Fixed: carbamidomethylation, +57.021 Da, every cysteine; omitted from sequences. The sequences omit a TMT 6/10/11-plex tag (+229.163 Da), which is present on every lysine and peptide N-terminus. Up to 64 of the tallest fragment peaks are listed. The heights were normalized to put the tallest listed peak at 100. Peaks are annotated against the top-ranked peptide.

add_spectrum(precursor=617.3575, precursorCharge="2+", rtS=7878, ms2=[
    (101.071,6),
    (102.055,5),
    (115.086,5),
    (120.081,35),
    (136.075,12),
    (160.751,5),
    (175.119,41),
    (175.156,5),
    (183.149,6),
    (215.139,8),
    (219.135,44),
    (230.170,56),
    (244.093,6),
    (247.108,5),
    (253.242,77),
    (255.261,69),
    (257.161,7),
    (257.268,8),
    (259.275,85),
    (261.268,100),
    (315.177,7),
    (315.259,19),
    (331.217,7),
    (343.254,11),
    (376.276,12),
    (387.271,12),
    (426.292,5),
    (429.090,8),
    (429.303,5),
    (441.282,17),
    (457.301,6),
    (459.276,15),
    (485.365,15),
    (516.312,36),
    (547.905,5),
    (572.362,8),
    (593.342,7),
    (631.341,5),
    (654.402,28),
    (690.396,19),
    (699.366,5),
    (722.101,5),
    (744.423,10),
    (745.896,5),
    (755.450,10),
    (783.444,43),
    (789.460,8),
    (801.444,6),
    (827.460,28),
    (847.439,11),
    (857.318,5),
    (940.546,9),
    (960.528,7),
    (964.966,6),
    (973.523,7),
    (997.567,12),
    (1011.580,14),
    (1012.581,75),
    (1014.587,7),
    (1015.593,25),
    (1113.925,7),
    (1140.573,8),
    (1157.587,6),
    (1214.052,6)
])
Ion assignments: y1 at 175.119; y3 at 387.271; y4 at 516.312; y5 at 631.341; y6 at 744.423; b1 at 343.254; b5 at 847.439; b6 at 960.528; y2-NH3 at 257.161; y7-CH4SO at 827.460; b2-CH4SO at 426.292; b4-CH4SO at 654.402; b5-CH4SO at 783.444; a1 at 315.259; imm E at 102.055; whole tag at 230.170
Proposed sequence: LM[Oxidation]IDEIVR (0.90)
Elemental formula: C51[13C]4H97N12[15N]O16S; Theoretical neutral mass: 1232.7001 Da; Explained intensity: 28%; From protein: Meiosis-specific nuclear structural protein 1 (MGAL_10B002829, A0A8B6FQY4); Protein's organism: Mytilus galloprovincialis; Measured neutral mass: 1232.700 Da; Stretches of unproven order: none

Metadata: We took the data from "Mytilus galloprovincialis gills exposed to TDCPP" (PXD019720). Sample: Mytilus galloprovincialis. Conditions of this sample: run type: fraction series; material: gills; mixed conditions: control, solvent control (acetone) and TDCPP 10 µg/L at 7 and 28 days; extract: high pH reversed-phase peptide fraction; fraction: fraction 5. Proteins were subjected to digestion with trypsin. Spectra from LTQ Orbitrap Elite.